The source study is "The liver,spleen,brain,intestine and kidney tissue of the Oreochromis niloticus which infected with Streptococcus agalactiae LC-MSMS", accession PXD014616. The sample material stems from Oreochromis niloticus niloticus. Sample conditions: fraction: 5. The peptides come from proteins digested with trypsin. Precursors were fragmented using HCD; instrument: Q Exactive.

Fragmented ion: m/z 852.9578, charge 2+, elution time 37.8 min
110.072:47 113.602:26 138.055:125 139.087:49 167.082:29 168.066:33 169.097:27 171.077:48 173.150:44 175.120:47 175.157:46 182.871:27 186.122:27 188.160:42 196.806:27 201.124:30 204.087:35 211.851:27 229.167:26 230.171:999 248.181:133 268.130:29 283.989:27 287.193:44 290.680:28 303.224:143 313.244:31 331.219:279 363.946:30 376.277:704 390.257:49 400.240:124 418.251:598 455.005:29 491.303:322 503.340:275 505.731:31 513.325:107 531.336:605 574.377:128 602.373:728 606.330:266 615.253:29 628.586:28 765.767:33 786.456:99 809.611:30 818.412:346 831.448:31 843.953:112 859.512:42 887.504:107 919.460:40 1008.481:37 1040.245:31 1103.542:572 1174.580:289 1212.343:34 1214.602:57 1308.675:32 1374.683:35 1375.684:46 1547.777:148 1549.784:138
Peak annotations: internal-AP (169.10) | internal-SI (201.12) | tag ion (230.17) | a(1) (303.22) | b(1) (331.22) | y(1) (376.28) | a(2) (390.26) | b(2)-H2O (400.24) | b(2) (418.25) | y(2) (491.30) | a(3) (503.34) | b(3)-H2O (513.33) | b(3) (531.34) | a(4) (574.38) | b(4) (602.37) | y(3) (606.33) | b(6) (786.46) | y(5) (818.41) | p-H2O 2+ (843.95) | a(7) (859.51) | b(7) (887.50) | y(6) (919.46) | y(8) (1103.54) | y(9) (1174.58) | b(10) (1214.60)
Leading candidate: (+229.16)-TSIAPSTPDDDK(+229.16)
Probability: 0.99
Modifications: a TMT 6/10/11-plex tag on the N-terminus and a TMT 6/10/11-plex tag on K12
Formula: C67[13C]8H123N15[15N]2O27
Mass error: +1.6 ppm
Intensity explained: 80%
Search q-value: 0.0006
Taxon: Oreochromis niloticus